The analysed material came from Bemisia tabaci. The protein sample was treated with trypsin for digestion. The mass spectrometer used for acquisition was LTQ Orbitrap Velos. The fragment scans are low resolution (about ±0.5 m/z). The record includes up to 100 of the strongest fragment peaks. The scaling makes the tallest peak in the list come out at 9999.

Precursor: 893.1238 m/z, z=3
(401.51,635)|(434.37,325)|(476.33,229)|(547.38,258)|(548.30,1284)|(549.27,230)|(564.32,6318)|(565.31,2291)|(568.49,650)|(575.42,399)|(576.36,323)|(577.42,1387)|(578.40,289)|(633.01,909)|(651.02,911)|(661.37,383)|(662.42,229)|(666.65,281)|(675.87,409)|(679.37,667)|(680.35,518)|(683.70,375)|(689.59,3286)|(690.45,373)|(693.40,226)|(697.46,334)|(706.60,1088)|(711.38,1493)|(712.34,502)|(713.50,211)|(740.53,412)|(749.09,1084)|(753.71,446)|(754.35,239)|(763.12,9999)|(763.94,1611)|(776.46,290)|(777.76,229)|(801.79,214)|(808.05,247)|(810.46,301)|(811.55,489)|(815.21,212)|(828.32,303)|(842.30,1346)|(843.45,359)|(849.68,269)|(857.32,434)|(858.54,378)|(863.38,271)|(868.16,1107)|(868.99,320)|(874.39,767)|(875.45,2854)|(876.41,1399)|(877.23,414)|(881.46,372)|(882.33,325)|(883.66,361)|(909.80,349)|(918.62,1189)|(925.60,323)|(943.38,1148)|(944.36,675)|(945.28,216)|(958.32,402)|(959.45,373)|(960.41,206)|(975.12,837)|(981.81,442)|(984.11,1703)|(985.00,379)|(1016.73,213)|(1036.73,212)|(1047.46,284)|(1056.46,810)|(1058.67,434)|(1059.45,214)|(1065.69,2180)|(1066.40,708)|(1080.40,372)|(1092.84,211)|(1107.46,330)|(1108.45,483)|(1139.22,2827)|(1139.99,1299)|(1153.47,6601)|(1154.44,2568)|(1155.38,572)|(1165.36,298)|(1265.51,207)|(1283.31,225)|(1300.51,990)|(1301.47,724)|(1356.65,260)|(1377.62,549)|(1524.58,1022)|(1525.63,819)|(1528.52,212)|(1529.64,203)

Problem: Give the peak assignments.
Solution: [(548.30, "y4"), (711.38, "y5"), (842.30, "y6"), (943.38, "y7"), (1056.46, "y8"), (1153.47, "y9"), (577.42, "y9++"), (1300.51, "y10"), (651.02, "y10++"), (575.42, "b11++"), (633.01, "b12++"), (1377.62, "b13"), (689.59, "b13++"), (1524.58, "b14"), (763.12, "b14++"), (811.55, "b15++"), (868.16, "b16++"), (918.62, "b17++"), (1065.69, "b19++"), (1139.22, "b20++"), (975.12, "b18-H2O++"), (984.11, "b18++ or y16-H2O++"), (549.27, "y4 isotope"), (712.34, "y5 isotope"), (843.45, "y6 isotope"), (944.36, "y7 isotope"), (1154.44, "y9 isotope"), (1301.47, "y10 isotope"), (1525.63, "b14 isotope")]

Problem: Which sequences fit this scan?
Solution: IKGVSHADDLLDIFPLTMYFPER
Match probability: 99%

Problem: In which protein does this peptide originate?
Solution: Carboxylic ester hydrolase (BEMITA_LOCUS12924, A0A9P0AJY5), residues 468 to 490.

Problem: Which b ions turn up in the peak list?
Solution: b11, b12, b13, b14, b15, b16, b17, b19 and b20.

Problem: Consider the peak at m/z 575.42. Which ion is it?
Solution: The peak at m/z 575.42 belongs to b11++, i.e. the first 11 residues (IKGVSHADDLL), charge 2+.